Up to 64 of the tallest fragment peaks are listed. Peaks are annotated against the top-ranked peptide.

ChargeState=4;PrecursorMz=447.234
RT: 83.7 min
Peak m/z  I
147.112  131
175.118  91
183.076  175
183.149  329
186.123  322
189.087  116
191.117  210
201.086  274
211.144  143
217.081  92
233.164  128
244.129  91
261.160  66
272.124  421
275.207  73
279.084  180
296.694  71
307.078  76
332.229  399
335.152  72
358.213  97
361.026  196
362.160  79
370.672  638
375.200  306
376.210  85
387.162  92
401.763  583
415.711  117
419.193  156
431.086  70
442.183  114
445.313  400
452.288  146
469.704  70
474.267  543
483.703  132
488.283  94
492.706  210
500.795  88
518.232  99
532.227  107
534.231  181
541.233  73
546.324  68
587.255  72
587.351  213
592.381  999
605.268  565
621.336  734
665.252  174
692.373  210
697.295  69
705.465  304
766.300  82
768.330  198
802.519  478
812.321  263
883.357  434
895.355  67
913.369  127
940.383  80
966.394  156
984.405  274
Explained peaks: 147.112 y1 | 275.207 y2 | 332.229 y3 | 445.313 y4 | 592.381 y5 | 296.694 y5++ | 705.465 y6 | 802.519 y7 | 401.763 y7++ | 452.288 y8++ | 605.268 b5 | 768.330 b6 | 883.357 b7 | 442.183 b7++ | 984.405 b8 | 492.706 b8++ | 541.233 b9++ | 500.795 y9-H2O++ | 587.255 b5-H2O | 966.394 b8-H2O | 483.703 b8-H2O++ | 532.227 b9-H2O++ | 191.117 a2 | 183.149 int. PI-CO | 186.123 int. GK | 189.087 int. DT-CO | 211.144 int. PI | 217.081 int. DT | 233.164 int. IF-CO | 261.160 int. IF | 358.213 int. PIF | 387.162 int. RDD | 534.231 int. FRDD
Sequences that fit:
  AFRDDYDTPIFIGKK - 0.99
Molecular formula: C83H124N20O24 | Share of listed intensity explained: 57% | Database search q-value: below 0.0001 | Organism: [Clostridium] asparagiforme | Stretches of unproven order: A1-D5

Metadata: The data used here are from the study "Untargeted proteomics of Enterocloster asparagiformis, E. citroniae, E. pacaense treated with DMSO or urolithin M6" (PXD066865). Sample details: material: cell lysate; treatment: vehicle (DMSO); time: 4 h. Protease for the digest: trypsin. Instrument of acquisition: Orbitrap Fusion.